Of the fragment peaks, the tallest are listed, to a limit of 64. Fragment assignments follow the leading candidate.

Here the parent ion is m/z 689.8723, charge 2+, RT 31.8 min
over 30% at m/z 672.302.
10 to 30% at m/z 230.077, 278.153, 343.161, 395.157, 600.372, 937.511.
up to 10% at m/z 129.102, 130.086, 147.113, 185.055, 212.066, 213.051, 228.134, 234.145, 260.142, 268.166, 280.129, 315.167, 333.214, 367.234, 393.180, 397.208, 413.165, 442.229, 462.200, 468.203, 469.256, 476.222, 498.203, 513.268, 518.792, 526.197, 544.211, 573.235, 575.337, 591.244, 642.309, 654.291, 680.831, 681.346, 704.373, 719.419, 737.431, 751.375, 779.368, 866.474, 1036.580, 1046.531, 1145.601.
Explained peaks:
ion	m/z
y1	147.11
y2	234.15
y3	333.21
y6	600.37
y7	737.43
y8	866.47
y9	937.51
y9²⁺	469.26
y10	1036.58
y10²⁺	518.79
y11²⁺	575.34
b2	230.08
b3	343.16
b4	442.23
b5	513.27
b6	642.31
b7	779.37
b10	1046.53
b11	1145.60
y1-H2O	129.10
y1-NH3	130.09
y7-H2O	719.42
b2-H2O	212.07
b2-NH3	213.05
a3	315.17
a7	751.38
internal-PGL	268.17
internal-PGLV	367.23
Candidate sequences: {"DNLVAEHPGLVSK": 0.99}
PTMs: none
Elemental formula: C60H99N17O20
Theoretical neutral mass: 1377.7252 Da
Mass error: +3.5 ppm
Backbone bonds with an ion: 9 of 12
Protein match: Carboxypeptidase A2 (CPA2, P48052)
Organism: Homo sapiens
Observed mass: 1377.730 Da

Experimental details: In terms of species, the sample is from Homo sapiens. Peptide fragmentation: HCD.